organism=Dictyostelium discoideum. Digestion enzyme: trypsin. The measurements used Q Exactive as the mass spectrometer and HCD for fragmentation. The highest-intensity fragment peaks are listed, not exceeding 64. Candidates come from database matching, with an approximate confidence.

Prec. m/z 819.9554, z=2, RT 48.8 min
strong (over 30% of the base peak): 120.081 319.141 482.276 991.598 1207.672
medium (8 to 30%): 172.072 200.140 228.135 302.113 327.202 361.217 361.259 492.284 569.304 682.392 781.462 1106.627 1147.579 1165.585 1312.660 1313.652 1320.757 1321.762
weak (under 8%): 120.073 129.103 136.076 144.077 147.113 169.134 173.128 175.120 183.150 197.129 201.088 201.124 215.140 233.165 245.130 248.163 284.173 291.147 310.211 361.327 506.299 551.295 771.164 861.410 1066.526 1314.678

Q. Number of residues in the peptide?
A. Peptide length = 15 residues.

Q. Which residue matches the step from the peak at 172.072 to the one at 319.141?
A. The match is phenylalanine (F): gap 147.069, residue mass 147.068.

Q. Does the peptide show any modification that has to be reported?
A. The answer is no.

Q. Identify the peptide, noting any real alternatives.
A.
1. NGFITDPIVLSPTHK, 99%

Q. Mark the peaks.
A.
m/z 120.08: imm F
m/z 129.10: y1-18
m/z 144.08: a2
m/z 147.11: y1
m/z 172.07: b2
m/z 173.13: internal LS-28
m/z 197.13: internal IT-18
m/z 201.12: internal LS
m/z 215.14: internal IT
m/z 284.17: y2
m/z 291.15: a3
m/z 302.11: b3-17
m/z 319.14: b3
m/z 482.28: y4
m/z 551.30: y5-18
m/z 569.30: y5
m/z 682.39: y6
m/z 781.46: y7
m/z 991.60: y9
m/z 1106.63: y10
m/z 1207.67: y11
m/z 1320.76: y12
m/z 1321.76: y12 iso1

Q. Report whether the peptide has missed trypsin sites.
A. No missed cleavages.

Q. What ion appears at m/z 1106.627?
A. m/z 1106.627 = y10; the last 10 residues (DPIVLSPTHK), charge 1+.

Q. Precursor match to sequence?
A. The theoretical m/z is 819.9461, which gives an error of +11.3 ppm.

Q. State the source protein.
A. Inosine-5'-monophosphate dehydrogenase (impdh, Q54QQ0), residues 118 to 132.